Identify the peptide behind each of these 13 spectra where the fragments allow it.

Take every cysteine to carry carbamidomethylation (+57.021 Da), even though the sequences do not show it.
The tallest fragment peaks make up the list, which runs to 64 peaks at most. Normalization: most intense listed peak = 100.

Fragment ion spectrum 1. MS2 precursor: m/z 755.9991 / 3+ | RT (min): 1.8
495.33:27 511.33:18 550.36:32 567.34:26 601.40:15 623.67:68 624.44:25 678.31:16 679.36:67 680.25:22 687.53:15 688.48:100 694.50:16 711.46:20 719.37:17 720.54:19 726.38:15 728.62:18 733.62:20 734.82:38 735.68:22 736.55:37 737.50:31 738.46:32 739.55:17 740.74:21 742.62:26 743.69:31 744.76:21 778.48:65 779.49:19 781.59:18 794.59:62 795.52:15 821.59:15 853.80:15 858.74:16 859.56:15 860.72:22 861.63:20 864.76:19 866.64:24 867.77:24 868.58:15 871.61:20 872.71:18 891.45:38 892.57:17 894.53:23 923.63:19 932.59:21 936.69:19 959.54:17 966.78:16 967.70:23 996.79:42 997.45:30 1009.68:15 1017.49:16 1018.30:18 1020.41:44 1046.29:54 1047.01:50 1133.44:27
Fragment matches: -
Best hit: not identified

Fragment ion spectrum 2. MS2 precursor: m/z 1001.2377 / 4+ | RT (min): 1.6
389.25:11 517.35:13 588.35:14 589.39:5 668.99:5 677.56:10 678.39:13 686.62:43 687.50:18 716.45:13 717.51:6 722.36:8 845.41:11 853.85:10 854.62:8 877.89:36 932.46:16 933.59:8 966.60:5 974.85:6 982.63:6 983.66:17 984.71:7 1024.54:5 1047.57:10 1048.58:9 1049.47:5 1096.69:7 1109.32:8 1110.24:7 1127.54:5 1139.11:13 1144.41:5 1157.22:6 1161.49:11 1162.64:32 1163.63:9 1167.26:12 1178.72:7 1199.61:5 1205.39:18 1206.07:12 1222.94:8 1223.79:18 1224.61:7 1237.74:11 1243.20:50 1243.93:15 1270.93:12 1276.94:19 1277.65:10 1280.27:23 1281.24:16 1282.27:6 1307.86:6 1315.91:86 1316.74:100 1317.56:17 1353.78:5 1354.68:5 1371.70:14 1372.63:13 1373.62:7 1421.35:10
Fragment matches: 389.25: y3; 517.35: y4; 588.35: y5; 716.45: y6; 845.41: y7; 932.46: y8; 1047.57: y9; 1161.49: y10; 1371.70: y12; 686.62: y12++; 1237.74: b11; 1167.26: b20++; 1223.79: b21++; 1315.91: b23++; 877.89: b23+++; 1421.35: b25++; 1139.11: b30+++; 1162.64: b31+++; 1205.39: b32+++; 1276.94: b34+++; 1353.78: y12-H2O; 1354.68: y12-NH3; 1243.20: y33+++ or b33+++; 589.39: y5 13C; 717.51: y6 13C; 933.59: y8 13C; 1372.63: y12 13C
Best hit: FQAANLQVHN(deam)IYAEYVHFADLNAPLNDSEQAQLTR
P(correct): 25%
Competing matches: FQAAN(deam)LQVHNIYAEYVHFADLNAPLNDSEQAQLTR, 15%; FQ(deam)AANLQVHNIYAEYVHFADLNAPLNDSEQAQLTR, 10%; FQAANLQ(deam)VHNIYAEYVHFADLNAPLNDSEQAQLTR, 10%
The doubt is over which residue is modified.

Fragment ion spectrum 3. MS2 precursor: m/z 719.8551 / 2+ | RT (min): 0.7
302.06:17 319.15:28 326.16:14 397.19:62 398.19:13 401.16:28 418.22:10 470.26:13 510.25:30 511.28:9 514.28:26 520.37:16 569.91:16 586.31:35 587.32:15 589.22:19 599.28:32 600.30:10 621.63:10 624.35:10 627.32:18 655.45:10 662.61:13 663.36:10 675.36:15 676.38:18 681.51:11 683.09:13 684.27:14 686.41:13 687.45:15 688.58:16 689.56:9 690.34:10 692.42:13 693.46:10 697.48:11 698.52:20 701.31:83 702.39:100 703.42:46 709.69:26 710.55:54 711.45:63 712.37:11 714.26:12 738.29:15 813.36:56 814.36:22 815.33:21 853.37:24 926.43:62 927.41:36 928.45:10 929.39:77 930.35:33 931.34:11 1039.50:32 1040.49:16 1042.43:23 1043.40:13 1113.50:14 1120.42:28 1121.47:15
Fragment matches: 319.15: y3; 418.22: y4; 586.31: y6; 701.31: y7; 815.33: y8; 929.39: y9; 1042.43: y10; 1113.50: y11; 326.16: b3; 397.19: b4; 510.25: b5; 624.35: b6; 738.29: b7; 853.37: b8; 302.06: y3-NH3; 401.16: y4-NH3; 684.27: y7-NH3; 710.55: precursor-H2O++; 398.19: b4 13C; 511.28: b5 13C; 587.32: y6 13C; 930.35: y9 13C; 1043.40: y10 13C
Best hit: (+26)-VAEAINNDPAVGDK
P(correct): 85%
Precursor mass error: -10.0 ppm

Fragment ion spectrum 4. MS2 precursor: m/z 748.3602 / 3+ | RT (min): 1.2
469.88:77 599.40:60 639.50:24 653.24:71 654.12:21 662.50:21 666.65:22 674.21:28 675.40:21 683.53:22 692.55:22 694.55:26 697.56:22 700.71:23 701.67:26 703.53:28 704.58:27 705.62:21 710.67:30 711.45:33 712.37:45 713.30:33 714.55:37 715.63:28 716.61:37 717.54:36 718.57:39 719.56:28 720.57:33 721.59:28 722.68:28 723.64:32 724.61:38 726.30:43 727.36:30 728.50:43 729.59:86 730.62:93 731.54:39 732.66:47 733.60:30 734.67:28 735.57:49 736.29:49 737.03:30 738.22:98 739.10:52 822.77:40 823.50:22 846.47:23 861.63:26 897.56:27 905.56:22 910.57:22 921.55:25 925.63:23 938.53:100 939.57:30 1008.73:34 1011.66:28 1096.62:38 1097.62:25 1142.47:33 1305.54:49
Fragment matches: 599.40: y6; 728.50: y7; 938.53: y9; 674.21: y12++; 1008.73: y18++; 1011.66: b9; 1142.47: b10; 1305.54: b11; 653.24: b11++; 822.77: b14++; 921.55: y9-NH3; 939.57: y9 13C
Best hit: (ac)-GQYGHVVIDMYPLEPGSNPK
P(correct): 25%

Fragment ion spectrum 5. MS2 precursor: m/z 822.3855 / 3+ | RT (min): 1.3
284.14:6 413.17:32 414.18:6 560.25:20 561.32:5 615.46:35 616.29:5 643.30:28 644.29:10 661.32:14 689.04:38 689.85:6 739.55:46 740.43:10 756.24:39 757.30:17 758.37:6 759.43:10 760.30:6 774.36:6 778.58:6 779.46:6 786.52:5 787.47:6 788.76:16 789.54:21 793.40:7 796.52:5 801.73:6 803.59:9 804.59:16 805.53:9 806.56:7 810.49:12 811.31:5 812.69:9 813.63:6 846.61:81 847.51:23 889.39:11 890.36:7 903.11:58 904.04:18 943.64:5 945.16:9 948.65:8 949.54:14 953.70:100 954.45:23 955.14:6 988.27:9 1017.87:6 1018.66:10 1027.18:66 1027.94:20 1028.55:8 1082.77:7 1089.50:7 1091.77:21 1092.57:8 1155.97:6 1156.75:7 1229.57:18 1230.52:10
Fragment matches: 1229.57: y10; 615.46: y10++; 689.04: y11++; 739.55: y12++; 788.76: y13++; 846.61: y14++; 903.11: y15++; 953.70: y16++; 1027.18: y17++; 1091.77: y18++; 1155.97: y19++; 284.14: b3; 413.17: b4; 560.25: b5; 661.32: b6; 774.36: b7; 889.39: b8; 1089.50: b10; 796.52: b14++; 643.30: b6-H2O; 787.47: b14-H2O++; 414.18: b4 13C; 561.32: b5 13C; 644.29: b6-H2O 13C; 890.36: b8 13C; 1230.52: y10 13C
Best hit: (+26)-AGEEFTIDVTFPEEYHAENLK
P(correct): 90%
Precursor mass error: -3.6 ppm

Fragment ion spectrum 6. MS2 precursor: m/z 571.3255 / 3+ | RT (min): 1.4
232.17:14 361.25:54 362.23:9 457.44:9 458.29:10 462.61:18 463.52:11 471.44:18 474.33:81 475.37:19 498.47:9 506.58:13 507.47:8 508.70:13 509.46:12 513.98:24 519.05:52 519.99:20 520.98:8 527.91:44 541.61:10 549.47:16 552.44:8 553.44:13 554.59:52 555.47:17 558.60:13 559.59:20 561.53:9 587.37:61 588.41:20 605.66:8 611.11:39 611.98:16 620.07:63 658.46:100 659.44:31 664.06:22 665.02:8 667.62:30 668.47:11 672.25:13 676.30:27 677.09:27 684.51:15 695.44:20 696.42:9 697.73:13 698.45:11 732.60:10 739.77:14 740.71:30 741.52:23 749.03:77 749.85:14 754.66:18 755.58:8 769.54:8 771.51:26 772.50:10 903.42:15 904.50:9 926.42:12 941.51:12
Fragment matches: 232.17: y2; 361.25: y3; 474.33: y4; 587.37: y5; 658.46: y6; 771.51: y7; 941.51: b9; 471.44: b9++; 527.91: b10++; 620.07: b12++; 769.54: b15++; 519.05: b10-H2O++; 554.59: b11-H2O++; 611.11: b12-H2O++; 667.62: b13-H2O++; 362.23: y3 13C; 475.37: y4 13C; 588.41: y5 13C; 659.44: y6 13C; 772.50: y7 13C
Best hit: LKGNTGE(me)NLLALLEGR
P(correct): 85%
Precursor mass error: -4.8 ppm

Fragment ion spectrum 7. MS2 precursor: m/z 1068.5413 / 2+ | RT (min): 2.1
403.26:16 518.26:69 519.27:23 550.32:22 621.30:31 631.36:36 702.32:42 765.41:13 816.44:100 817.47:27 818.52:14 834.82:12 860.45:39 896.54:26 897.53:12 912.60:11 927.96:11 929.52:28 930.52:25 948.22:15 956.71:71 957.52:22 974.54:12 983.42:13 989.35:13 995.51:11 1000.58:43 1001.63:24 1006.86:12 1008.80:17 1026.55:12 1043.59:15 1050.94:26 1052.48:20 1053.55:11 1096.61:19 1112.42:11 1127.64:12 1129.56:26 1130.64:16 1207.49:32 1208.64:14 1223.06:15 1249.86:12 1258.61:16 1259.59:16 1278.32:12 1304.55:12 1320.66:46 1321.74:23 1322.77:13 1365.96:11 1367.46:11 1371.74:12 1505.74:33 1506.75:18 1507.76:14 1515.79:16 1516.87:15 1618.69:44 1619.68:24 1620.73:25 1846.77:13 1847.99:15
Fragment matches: 403.26: y3; 518.26: y4; 631.36: y5; 702.32: y6; 816.44: y7; 929.52: y8; 1000.58: y9; 1129.56: y10; 1258.61: y11; 1371.74: y12; 1515.79: y14; 550.32: b5; 621.30: b6; 765.41: b8; 1207.49: b12; 1320.66: b13; 1505.74: b15; 1618.69: b16; 983.42: y9-NH3; 860.45: b9-H2O; 519.27: y4 13C; 817.47: y7 13C; 1001.63: y9 13C; 1130.64: y10 13C; 1208.64: b12 13C; 1259.59: y11 13C; 1321.74: b13 13C; 1506.75: b15 13C; 1516.87: y14 13C; 1619.68: b16 13C
Best hit: EIPQ(-nh3)VAGSLEEALNALDLDR
P(correct): 65%

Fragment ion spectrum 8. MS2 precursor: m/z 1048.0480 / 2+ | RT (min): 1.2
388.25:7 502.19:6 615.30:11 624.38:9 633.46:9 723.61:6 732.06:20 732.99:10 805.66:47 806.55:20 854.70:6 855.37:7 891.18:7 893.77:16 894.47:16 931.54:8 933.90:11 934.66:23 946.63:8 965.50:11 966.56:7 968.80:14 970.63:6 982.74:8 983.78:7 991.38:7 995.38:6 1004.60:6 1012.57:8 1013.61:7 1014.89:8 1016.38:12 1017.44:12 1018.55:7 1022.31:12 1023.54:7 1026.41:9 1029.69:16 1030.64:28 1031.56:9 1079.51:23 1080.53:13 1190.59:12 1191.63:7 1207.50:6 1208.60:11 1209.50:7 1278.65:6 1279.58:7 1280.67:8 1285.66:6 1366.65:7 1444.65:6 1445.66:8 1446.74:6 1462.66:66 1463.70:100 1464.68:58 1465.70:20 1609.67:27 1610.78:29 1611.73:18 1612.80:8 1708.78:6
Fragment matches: 388.25: y4; 624.38: y6; 965.50: y9; 1079.51: y11; 1208.60: y12; 1279.58: y13; 1366.65: y14; 1463.70: y15; 1610.78: y16; 805.66: y16++; 855.37: y17++; 934.66: y19++; 991.38: y20++; 1016.38: b10; 946.63: b19++; 1004.60: y10-H2O; 1190.59: y12-H2O; 1445.66: y15-H2O; 615.30: b6-NH3; 966.56: y9 13C; 1080.53: y11 13C; 1464.68: y15 13C; 1611.73: y16 13C
Best hit: LNSAVFPSAQ(deam)GGPLMHVIAGK
P(correct): 90%
Precursor mass error: -5.6 ppm

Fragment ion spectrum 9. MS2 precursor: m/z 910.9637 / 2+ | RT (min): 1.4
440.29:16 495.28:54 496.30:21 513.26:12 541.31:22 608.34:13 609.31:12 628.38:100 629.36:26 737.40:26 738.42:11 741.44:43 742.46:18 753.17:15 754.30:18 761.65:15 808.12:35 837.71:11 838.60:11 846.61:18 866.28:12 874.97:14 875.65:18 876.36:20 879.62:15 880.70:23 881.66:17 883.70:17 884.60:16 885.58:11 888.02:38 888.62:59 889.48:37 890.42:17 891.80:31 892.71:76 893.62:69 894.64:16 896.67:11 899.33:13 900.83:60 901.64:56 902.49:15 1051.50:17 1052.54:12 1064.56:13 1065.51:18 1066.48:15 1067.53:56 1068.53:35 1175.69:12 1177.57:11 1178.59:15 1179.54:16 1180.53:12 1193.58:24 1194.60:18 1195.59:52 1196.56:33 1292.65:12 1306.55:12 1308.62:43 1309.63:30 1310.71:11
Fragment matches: -
Best hit: unknown

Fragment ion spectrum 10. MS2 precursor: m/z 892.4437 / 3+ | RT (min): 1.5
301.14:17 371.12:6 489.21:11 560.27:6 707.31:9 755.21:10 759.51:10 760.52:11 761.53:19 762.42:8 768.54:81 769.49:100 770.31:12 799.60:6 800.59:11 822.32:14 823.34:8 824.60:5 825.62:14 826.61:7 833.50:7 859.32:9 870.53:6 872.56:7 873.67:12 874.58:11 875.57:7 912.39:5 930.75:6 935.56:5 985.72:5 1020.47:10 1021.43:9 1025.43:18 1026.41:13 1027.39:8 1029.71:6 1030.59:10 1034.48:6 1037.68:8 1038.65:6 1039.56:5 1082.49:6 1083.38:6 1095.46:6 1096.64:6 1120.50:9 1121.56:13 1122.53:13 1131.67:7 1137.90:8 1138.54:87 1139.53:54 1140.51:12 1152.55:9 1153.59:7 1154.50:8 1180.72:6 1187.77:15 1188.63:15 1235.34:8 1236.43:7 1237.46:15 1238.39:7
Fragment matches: -
Best hit: no confident match

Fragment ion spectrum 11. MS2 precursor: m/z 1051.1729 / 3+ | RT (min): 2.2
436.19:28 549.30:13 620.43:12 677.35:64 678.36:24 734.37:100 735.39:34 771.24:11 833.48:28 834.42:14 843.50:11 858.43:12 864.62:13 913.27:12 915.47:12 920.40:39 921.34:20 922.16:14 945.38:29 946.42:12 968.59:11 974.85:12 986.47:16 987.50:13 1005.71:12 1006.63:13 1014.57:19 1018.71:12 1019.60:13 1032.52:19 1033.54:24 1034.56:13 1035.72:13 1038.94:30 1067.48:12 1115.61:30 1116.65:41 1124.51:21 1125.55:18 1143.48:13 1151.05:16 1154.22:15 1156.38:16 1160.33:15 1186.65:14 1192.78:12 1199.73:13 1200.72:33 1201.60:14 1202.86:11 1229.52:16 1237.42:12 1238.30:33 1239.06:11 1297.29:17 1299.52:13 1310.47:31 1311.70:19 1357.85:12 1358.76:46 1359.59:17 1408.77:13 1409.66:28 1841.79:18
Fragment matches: 436.19: y4; 549.30: y5; 620.43: y6; 677.35: y7; 734.37: y8; 833.48: y9; 920.40: y10; 843.50: b8; 913.27: b18++; 1006.63: b20++; 1116.65: b22++; 1238.30: b25++; 1358.76: b28++; 1409.66: b29++; 1151.05: b23-H2O++; 1200.72: b24-H2O++; 678.36: y7 13C; 735.39: y8 13C; 834.42: y9 13C; 921.34: y10 13C
Best hit: SLLNQN(deam)GDGYGGSLTYAIGEGYSVGGAITTSK
P(correct): 60%
Competing matches: SLLN(deam)QNGDGYGGSLTYAIGEGYSVGGAITTSK, 10%; SLLNQ(deam)NGDGYGGSLTYAIGEGYSVGGAITTSK, 10%; SLLNQNGDGYGGSLTYAIGEGYSVGGAITTSK isolated at M+1, 5%

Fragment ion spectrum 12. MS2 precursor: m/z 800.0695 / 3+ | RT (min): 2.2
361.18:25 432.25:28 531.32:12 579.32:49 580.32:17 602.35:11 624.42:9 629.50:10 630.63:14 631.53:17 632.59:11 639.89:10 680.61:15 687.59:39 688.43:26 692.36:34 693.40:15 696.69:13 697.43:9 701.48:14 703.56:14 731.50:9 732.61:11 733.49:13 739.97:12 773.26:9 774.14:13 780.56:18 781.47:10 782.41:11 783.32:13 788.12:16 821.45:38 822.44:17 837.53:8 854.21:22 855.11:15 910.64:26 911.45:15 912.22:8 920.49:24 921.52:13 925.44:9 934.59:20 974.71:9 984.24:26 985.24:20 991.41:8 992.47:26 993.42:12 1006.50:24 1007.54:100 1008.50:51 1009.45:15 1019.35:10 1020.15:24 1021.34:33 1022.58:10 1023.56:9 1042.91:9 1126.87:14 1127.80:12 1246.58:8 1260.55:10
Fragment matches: -
Best hit: no reliable match

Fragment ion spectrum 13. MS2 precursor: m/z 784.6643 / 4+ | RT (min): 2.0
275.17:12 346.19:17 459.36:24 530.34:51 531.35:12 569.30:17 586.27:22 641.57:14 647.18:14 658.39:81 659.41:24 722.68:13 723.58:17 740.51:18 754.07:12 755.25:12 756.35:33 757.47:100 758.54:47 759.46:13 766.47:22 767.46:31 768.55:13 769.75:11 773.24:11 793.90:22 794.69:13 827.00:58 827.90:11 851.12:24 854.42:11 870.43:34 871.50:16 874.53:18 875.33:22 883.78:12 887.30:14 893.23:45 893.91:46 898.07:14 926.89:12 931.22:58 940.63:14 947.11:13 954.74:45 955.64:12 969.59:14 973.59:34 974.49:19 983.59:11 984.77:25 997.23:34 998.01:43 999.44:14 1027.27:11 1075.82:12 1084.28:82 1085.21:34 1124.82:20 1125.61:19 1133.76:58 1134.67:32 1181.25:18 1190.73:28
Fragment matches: 275.17: y3; 346.19: y4; 459.36: y5; 530.34: y6; 658.39: y7; 757.47: y8; 870.43: y9; 969.59: y10; 999.44: y19++; 851.12: y25+++; 984.77: y29+++; 586.27: b6; 1084.28: b21++; 1133.76: b22++; 569.30: b6-NH3; 1181.25: b23-H2O++; 531.35: y6 13C; 659.41: y7 13C; 758.54: y8 13C; 871.50: y9 13C
Best hit: ALDNTAPAVDGIDSDLQNKIDVIVQALAGAK
P(correct): 99%
Precursor mass error: -5.7 ppm

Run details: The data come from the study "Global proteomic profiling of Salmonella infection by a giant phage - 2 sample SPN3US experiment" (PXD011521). The study profiles the proteome of Salmonella enterica serovar Typhimurium cells infected with the giant phage SPN3US. It compares them with an uninfected culture at 20 minutes post infection. Each sample's gel lane was cut into six slices that were analysed separately. Protease used: trypsin. Data were collected on LTQ Orbitrap Velos. The fragment scans are low resolution (about ±0.5 m/z).